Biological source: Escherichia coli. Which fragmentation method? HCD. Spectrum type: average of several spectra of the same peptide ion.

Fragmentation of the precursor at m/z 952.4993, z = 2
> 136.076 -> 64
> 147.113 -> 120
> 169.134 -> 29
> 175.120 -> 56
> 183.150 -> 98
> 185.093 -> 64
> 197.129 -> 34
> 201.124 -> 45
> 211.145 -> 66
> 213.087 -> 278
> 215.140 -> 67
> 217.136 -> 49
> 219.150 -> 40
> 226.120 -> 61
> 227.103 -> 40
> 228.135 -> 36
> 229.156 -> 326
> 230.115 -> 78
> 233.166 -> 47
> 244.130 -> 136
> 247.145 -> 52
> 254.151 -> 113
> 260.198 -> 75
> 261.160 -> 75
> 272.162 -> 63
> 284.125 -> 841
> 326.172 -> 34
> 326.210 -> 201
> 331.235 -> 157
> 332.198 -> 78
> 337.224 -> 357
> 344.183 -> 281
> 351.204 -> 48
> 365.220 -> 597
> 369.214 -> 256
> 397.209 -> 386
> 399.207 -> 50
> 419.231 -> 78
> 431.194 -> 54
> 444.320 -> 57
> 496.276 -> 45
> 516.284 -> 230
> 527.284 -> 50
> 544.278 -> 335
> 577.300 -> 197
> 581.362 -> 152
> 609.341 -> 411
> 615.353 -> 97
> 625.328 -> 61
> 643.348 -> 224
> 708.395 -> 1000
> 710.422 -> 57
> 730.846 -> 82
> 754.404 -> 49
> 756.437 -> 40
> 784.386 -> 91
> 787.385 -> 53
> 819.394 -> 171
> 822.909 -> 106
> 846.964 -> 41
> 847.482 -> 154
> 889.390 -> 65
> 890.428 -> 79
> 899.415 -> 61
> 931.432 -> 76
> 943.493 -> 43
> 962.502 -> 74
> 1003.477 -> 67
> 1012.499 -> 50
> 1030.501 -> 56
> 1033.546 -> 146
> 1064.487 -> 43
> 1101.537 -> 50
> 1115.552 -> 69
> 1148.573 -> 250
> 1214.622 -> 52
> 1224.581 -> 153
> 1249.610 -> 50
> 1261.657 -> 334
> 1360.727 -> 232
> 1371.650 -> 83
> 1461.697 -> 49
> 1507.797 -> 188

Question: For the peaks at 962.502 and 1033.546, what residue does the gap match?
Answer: The interval measures 71.044 and matches alanine (A), residue mass 71.037.

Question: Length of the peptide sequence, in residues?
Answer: Residues: 17.

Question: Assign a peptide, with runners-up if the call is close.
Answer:
1. PDALFVIDADHEHIAIK (very high)

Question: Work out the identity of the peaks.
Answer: y1 = 147.113, y2 = 260.198, y3 = 331.235, y4 = 444.320, y6 = 710.422, y7 = 847.482, y8 = 962.502, y9 = 1033.546, y10 = 1148.573, y11 = 1261.657, y12 = 1360.727, y13 = 1507.797, y13++ = 754.404, b2 = 213.087, b3 = 284.125, b4 = 397.209, b5 = 544.278, b6 = 643.348, b7 = 756.437, b13++ = 730.846, b14++ = 787.385, b15++ = 822.909, a2 = 185.093, a4 = 369.214, a5 = 516.284, a6 = 615.353, parent-H2O++ = 943.493, internal ALF = 332.198

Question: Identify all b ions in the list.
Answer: b2, b3, b4, b5, b6, b7, b13, b14 and b15.

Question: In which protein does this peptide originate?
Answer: Small ribosomal subunit protein uS2 (rpsB, P0A7V0), residues 158 to 174.